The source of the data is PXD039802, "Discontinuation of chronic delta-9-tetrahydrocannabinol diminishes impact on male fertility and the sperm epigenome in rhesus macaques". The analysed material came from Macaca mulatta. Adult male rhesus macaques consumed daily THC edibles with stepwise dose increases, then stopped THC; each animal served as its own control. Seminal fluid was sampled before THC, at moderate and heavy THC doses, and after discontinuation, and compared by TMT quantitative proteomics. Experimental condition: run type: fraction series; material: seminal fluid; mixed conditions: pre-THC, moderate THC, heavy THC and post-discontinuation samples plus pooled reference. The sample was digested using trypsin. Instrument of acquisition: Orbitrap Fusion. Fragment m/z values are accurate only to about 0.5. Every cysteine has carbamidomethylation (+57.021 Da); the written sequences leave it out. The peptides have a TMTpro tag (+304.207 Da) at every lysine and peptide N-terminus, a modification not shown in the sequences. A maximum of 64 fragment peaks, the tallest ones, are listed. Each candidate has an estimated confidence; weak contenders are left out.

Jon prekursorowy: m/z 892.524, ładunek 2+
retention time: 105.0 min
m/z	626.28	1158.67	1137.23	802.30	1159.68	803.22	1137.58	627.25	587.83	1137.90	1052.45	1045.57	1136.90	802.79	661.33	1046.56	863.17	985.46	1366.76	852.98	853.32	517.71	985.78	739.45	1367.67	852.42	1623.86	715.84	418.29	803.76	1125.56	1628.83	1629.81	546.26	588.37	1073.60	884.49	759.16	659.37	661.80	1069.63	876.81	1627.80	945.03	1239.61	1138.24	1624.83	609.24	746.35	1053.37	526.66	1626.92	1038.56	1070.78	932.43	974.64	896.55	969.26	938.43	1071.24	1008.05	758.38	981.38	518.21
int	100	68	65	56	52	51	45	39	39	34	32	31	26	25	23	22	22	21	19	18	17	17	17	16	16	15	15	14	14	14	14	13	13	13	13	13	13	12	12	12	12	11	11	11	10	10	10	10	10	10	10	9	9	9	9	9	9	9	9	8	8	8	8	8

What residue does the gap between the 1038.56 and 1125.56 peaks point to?
Gap: 87.00 | Match: serine (S) | Residue mass: 87.03

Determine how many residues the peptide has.
12 residues in total.

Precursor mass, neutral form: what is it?
A neutral mass of 1783.033 Da follows from (m/z − 1.00728) × 2.

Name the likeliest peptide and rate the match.
IQLSWLLPPQER [secure]

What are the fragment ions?
b1+ 418.29, a2+ 518.21, b2+ 546.26, y5-NH3+ 609.24, y5+ 626.28, y5+ 13C 627.25, b3+ 659.37, y6+ 739.45, b4+ 746.35, y7+ 852.42, b5+ 932.43, y8+ 1038.56, b6+ 1045.57, b6+ 13C 1046.56, y9+ 1125.56, b7+ 1158.67, b7+ 13C 1159.68, y11+ 1366.76, y11+ 13C 1367.67